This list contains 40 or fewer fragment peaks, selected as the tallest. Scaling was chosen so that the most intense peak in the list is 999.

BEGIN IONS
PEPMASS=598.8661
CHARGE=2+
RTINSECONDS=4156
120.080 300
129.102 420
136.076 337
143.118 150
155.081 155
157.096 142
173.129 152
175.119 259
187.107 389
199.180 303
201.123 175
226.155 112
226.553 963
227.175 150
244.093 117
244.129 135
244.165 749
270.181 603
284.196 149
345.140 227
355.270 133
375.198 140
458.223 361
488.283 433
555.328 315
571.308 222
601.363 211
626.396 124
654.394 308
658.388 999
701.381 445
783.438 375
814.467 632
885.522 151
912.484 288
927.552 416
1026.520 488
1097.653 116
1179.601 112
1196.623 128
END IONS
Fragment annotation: 129.102 a2 | 157.096 b2 | 226.155 y2-H2O | 244.165 y2 | 270.181 b3 | 284.196 int(GII) | 345.140 int(TNE) | 458.223 int(LTNE) | 701.381 y6 | 814.467 y7 | 927.552 y8 | 1097.653 y10
Top candidate: VGIILTNEIPK
Assignment confidence: 99%
Modified residues: none
Theoretical neutral mass: 1195.7176 Da
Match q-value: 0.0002
From protein: histidine kinase (Ferpe_1515, H9UDJ0)
Organism: Fervidobacterium pennivorans
Measured neutral mass: 1195.718 Da
Stretches of unproven order: T6-I9, P10-K11

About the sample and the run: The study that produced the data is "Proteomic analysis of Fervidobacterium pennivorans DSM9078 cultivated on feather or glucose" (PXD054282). The sample derives from Fervidobacterium pennivorans DSM 9078. The sample: strain: DSM 9078; genome: CP003260. Proteins were proteolysed with trypsin. The experiment used Orbitrap Exploris 480 as its mass spectrometer.